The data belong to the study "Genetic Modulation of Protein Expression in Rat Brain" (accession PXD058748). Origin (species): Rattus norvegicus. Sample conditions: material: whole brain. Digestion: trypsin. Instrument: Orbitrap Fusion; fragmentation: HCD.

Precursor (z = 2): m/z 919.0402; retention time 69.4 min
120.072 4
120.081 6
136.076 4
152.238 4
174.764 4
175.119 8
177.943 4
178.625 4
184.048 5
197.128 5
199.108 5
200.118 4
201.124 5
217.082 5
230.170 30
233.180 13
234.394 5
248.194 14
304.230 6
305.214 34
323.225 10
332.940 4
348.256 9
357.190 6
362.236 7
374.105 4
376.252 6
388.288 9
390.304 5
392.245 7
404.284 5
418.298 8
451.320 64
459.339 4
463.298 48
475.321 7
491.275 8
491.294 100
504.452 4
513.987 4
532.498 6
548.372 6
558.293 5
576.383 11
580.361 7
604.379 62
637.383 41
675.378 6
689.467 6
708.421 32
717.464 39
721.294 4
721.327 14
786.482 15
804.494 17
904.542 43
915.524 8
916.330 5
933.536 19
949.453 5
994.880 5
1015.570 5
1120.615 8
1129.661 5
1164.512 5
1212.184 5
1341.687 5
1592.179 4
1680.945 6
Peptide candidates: {"(tmtpro)-WLLSEPVAGEK(tmtpro)": "99%"}
Formula: C73[13C]14H139N15[15N]4O23
Precursor mass error: +0.9 ppm
Explained intensity: 65%
Bond coverage: 9 of 10
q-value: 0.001
Neutral mass: 1836.066 Da
Order not fixed by the main ion series: P6-V7
Fragment matches: 197.128 (internal PV); 201.124 (internal LS); 217.082 (internal SE); 305.214 (cleaved tag); 451.320 (y1); 463.298 (a1); 491.294 (b1); 576.383 (a2); 580.361 (y2); 604.379 (b2); 637.383 (y3); 689.467 (a3); 708.421 (y4); 717.464 (b3); 786.482 (b4-H2O); 804.494 (b4); 904.542 (y6); 915.524 (b5-H2O); 933.536 (b5); 1015.570 (y7-H2O); 1120.615 (y8); 1129.661 (b7)